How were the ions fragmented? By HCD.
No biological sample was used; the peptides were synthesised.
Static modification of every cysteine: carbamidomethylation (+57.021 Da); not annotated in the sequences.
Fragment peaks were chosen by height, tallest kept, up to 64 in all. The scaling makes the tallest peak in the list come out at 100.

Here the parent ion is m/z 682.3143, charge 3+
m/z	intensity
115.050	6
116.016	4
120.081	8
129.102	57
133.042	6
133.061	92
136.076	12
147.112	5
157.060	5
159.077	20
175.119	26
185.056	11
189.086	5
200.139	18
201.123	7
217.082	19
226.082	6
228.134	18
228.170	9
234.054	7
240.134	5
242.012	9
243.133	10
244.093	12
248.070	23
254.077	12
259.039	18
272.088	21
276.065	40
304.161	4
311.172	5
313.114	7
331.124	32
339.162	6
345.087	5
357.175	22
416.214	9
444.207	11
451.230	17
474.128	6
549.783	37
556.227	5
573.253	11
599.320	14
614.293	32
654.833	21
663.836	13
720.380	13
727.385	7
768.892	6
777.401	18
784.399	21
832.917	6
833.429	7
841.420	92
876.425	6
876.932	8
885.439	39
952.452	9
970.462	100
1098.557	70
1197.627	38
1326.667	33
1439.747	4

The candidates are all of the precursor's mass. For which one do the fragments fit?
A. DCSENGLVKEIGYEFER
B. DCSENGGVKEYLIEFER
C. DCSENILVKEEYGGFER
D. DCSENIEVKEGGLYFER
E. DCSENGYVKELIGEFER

D, that is, DCSENIEVKEGGLYFER.

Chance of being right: 0.99
Fragment assignments:
- GG internal, 115.050
- immonium F, 120.081
- immonium C(cam), 133.042
- immonium Y, 136.076
- y1, 175.119
- SE-28 internal, 189.086
- NI-28 internal, 200.139
- SE internal, 217.082
- EN-18 internal, 226.082
- NI internal, 228.134
- VK internal, 228.170
- IE internal, 243.133
- EN internal, 244.093
- a2, 248.070
- b2, 276.065
- y2, 304.161
- SEN-18 internal, 313.114
- SEN internal, 331.124
- b3-18, 345.087
- ENI internal, 357.175
- SENI internal, 444.207
- y3, 451.230
- b4-18, 474.128
- y9^2, 549.783
- y10^2, 599.320
- y4, 614.293
- y11-18^2, 654.833
- y11^2, 663.836
- y12^2, 720.380
- y13-17^2, 768.892
- y13^2, 777.401
- y6, 784.399
- y14-18^2, 832.917
- y7, 841.420
- y15-18^2, 876.425
- y15-17^2, 876.932
- y15^2, 885.439
- y8-18, 952.452
- y8, 970.462
- y9, 1098.557
- y10, 1197.627
- y11, 1326.667
- y12, 1439.747